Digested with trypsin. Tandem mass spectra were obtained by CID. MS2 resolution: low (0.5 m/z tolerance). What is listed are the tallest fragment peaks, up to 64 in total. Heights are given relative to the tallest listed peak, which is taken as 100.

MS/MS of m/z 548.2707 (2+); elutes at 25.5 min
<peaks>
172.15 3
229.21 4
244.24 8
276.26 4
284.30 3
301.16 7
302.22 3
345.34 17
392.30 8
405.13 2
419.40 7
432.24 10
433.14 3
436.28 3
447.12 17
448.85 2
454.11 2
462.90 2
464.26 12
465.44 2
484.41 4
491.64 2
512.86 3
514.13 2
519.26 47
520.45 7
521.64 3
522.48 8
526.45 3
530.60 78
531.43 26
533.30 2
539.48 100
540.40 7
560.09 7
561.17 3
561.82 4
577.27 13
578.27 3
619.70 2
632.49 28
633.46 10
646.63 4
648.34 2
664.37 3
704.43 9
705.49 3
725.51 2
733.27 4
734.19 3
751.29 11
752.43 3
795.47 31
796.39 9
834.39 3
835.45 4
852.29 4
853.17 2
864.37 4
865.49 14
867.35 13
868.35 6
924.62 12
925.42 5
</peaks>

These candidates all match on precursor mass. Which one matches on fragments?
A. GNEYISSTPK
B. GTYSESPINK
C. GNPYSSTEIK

(A)
Match counts for b and y ions: 15 for A, 2 for B and 7 for C.

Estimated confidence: almost certain, 99%
Marked peaks: 172.15 (b2) | 244.24 (y2) | 301.16 (b3) | 345.34 (y3) | 432.24 (y4) | 433.14 (y4 M+1) | 436.28 (a4) | 447.12 (b4-NH3) | 464.26 (b4) | 465.44 (b4 M+1) | 519.26 (y5) | 520.45 (y5 M+1) | 539.48 (parent-H2O^2) | 577.27 (b5) | 578.27 (b5 M+1) | 632.49 (y6) | 633.46 (y6 M+1) | 664.37 (b6) | 733.27 (b7-H2O) | 751.29 (b7) | 752.43 (b7 M+1) | 795.47 (y7) | 796.39 (y7 M+1) | 834.39 (b8-H2O) | 835.45 (b8-NH3) | 924.62 (y8)